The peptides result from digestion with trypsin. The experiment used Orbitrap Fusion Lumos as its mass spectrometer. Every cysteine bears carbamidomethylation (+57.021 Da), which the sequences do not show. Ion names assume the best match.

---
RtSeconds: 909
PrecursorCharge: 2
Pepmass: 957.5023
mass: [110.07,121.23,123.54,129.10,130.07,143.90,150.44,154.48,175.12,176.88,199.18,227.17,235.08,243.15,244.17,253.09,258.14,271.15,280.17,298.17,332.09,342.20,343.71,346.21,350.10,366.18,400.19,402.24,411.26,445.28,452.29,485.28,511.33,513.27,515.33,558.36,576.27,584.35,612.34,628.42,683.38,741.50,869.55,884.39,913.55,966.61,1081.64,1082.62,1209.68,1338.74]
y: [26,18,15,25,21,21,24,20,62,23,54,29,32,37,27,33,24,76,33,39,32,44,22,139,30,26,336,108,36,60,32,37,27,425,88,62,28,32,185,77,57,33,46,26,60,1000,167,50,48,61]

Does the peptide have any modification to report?
Yes. Modification entry: oxidation on M5.

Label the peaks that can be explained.
- 175.12: y1
- 402.24: y4
- 515.33: y5
- 628.42: y6
- 741.50: y7
- 869.55: y9
- 966.61: y10
- 1081.64: y11
- 1209.68: y12
- 1338.74: y13
- 227.17: b2
- 342.20: b3
- 576.27: b5
- 199.18: a2
- 235.08: internal SM(+15.99)
- 332.09: internal DSM(+15.99)-H2O
- 350.10: internal DSM(+15.99)
- 452.29: internal PGALL

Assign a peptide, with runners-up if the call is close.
{"LLDSM(+15.99)EQDPGALLLGAVR": 0.99}

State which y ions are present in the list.
y1, y4, y5, y6, y7, y9, y10, y11, y12 and y13.

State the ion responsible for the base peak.
The signal at m/z 966.61 corresponds to y10, namely the last 10 residues (PGALLLGAVR), charge 1+.